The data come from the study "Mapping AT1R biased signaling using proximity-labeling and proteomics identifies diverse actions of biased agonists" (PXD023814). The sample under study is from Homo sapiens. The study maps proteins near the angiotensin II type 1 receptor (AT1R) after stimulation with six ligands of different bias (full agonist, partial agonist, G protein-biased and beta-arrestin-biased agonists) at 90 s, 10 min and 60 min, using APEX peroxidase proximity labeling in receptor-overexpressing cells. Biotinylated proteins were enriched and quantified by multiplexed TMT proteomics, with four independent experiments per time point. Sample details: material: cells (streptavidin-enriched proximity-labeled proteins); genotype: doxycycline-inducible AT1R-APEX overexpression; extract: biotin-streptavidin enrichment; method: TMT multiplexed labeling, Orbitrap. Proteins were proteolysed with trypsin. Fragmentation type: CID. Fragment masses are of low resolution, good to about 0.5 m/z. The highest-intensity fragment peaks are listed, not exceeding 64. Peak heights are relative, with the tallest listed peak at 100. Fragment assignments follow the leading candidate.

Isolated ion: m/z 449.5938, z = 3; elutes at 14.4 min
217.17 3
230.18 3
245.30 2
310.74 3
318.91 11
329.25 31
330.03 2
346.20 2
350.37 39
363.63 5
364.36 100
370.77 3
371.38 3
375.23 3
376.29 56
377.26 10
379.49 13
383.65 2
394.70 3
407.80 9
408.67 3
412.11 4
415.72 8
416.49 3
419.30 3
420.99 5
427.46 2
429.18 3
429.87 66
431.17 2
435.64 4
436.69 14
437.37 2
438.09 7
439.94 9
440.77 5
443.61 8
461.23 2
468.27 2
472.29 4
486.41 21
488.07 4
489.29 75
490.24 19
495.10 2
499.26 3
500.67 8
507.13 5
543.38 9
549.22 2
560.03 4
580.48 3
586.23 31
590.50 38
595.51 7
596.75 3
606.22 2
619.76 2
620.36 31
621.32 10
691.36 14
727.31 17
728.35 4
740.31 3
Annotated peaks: 376.29: y1+ +K[+229.1629], 489.29: y2+ +L, 620.36: y3+ +M, 379.49: y4++ +H, 727.31: b4+, 364.36: b4++, 429.87: b5++ +M, 486.41: b6++ +L, 472.29: y2-NH3+, 377.26: y1+ M+1, 490.24: y2+ M+1, 621.32: y3+ M+1, 728.35: b4+ M+1
ID: [+229.1629]-SIC[+57.0215]HMLK[+229.1629] (prob. 0.95)
Molecular formula: C53[13C]8H105N13[15N]2O14S2
Theoretical neutral mass: 1345.7616 Da
Mass error: -1.5 ppm
Matched intensity: 55%
Protein match: Peripheral plasma membrane protein CASK (CASK, O14936)
Location: 64-70
Protein's organism: Homo sapiens
Measured neutral mass: 1345.760 Da